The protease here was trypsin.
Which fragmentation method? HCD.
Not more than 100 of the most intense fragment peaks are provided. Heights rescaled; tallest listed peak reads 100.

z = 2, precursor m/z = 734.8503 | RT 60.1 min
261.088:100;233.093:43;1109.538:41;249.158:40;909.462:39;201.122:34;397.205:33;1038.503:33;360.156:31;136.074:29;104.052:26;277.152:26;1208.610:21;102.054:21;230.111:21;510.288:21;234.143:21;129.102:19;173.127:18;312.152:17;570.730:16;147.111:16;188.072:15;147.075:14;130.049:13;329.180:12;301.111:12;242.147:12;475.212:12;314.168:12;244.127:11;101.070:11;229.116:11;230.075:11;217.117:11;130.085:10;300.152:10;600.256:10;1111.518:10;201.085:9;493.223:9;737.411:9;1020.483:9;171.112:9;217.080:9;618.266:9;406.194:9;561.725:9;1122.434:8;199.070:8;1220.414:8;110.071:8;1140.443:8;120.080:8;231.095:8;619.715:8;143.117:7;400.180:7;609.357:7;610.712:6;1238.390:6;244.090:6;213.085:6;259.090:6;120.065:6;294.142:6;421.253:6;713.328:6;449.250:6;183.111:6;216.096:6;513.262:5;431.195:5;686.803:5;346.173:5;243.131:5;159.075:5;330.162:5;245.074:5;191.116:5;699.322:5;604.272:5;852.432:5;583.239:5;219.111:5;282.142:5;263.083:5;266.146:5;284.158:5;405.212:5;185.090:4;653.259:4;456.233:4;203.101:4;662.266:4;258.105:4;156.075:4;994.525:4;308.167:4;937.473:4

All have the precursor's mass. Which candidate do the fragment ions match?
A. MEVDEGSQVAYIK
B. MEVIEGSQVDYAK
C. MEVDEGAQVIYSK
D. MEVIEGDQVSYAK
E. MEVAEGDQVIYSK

Best fit: E

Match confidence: almost certain, 99%
Fragment annotation: 101.070 -> Imm-Q, 102.054 -> Imm-E, 104.052 -> Imm-M, 129.102 -> y1-H2O, 130.085 -> y1-NH3, 136.074 -> Imm-Y, 143.117 -> int. VA-CO, 147.111 -> y1, 171.112 -> int. VA, 201.085 -> int. AE, 201.122 -> int. EV-CO, 216.096 -> int. DQ-CO, 217.117 -> y2-NH3, 229.116 -> int. EV, 233.093 -> a2, 234.143 -> y2, 244.090 -> int. DQ, 249.158 -> int. IY-CO, 258.105 -> int. AEG, 261.088 -> b2, 277.152 -> int. IY, 282.142 -> int. EVA-H2O, 300.152 -> int. EVA, 301.111 -> int. GDQ, 360.156 -> b3, 397.205 -> y3, 400.180 -> int. GDQV, 431.195 -> b4, 510.288 -> y4, 609.357 -> y5, 737.411 -> y6, 852.432 -> y7, 909.462 -> y8, 1020.483 -> y9-H2O, 1038.503 -> y9, 1109.538 -> y10, 1208.610 -> y11